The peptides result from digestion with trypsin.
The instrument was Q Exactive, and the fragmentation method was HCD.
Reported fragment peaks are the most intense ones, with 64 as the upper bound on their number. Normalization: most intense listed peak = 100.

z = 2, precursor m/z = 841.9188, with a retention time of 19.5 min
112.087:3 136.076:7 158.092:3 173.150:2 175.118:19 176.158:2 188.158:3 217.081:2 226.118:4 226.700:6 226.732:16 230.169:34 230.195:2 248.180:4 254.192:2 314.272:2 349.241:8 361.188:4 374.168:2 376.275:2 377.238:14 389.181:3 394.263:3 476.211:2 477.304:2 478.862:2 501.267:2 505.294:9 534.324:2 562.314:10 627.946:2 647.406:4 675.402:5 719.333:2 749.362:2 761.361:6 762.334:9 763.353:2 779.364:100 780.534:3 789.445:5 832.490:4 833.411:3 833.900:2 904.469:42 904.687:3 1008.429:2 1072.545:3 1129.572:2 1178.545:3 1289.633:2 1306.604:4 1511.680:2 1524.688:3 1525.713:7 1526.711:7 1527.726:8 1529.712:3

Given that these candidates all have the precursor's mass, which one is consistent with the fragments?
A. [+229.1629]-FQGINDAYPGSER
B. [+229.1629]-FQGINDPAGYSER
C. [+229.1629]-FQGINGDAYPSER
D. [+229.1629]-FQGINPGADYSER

Best fit: B

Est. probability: 99%
Peak identities: {"112.087": "immonium R-NH3", "136.076": "immonium Y", "158.092": "y1-NH3+", "175.118": "y1+", "217.081": "int. SE", "226.118": "int. PAG", "230.169": "tag ion", "349.241": "a1+", "374.168": "y3-NH3+", "377.238": "b1+", "389.181": "int. PAGY", "476.211": "int. PAGYS", "477.304": "a2+", "505.294": "b2+", "534.324": "a3+", "562.314": "b3+", "647.406": "a4+", "675.402": "b4+", "761.361": "y7-H2O+", "762.334": "y7-NH3+", "779.364": "y7+", "789.445": "b5+", "833.411": "p-NH3++", "833.900": "p-NH3++ isotope", "904.469": "b6+", "1008.429": "y9+", "1072.545": "b8+", "1129.572": "b9+", "1178.545": "y11+", "1306.604": "y12+"}